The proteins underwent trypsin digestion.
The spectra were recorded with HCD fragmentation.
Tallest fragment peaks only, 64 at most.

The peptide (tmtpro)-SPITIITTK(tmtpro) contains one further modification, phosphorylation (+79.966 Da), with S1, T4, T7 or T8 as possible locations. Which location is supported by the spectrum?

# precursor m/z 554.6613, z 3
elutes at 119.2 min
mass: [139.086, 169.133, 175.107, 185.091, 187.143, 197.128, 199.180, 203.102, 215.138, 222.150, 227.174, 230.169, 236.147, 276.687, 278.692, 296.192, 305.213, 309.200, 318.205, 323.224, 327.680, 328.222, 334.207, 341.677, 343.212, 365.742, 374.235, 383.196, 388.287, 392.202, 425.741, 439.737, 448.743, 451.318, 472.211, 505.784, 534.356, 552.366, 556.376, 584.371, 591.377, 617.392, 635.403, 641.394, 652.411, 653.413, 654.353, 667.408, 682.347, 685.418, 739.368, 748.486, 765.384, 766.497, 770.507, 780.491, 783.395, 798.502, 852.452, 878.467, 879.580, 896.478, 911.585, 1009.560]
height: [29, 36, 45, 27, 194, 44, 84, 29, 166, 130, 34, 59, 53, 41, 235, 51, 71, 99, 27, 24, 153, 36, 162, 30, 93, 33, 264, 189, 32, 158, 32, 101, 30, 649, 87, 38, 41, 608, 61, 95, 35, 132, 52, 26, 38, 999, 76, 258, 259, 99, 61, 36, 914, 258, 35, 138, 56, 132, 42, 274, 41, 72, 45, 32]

The fragment evidence, b1 at 472.211 and b3 at 682.347, agrees with S1 but not with T4. S1 accounts for y3 at 653.413, b3 at 682.347 and y4 at 766.497, which T7 cannot do. A modification at S1 accounts for y2 at 552.366, y3 at 653.413 and b3 at 682.347, whereas one at T8 does not. S1 bears the modification, and the peptide is (tmtpro)-S(ph)PITIITTK(tmtpro).

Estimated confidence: 99%
Ion assignments: [(175.11, "TT-CO internal"), (185.09, "TT-H2O internal"), (187.14, "IT-CO internal"), (197.13, "IT-H2O internal"), (199.18, "II-CO internal"), (203.10, "TT internal"), (215.14, "IT internal"), (227.17, "II internal"), (276.69, "y2++"), (305.21, "whole tag"), (318.21, "y3-H2O++"), (328.22, "ITI internal"), (451.32, "y1"), (472.21, "b1"), (534.36, "y2-H2O"), (552.37, "y2"), (584.37, "b3-H3PO4"), (635.40, "y3-H2O"), (653.41, "y3"), (654.35, "a3"), (682.35, "b3"), (685.42, "b4-H3PO4"), (748.49, "y4-H2O"), (765.38, "b4-H2O"), (766.50, "y4"), (783.40, "b4"), (798.50, "b5-H3PO4"), (878.47, "b5-H2O"), (879.58, "y5"), (896.48, "b5"), (911.59, "b6-H3PO4"), (1009.56, "b6")]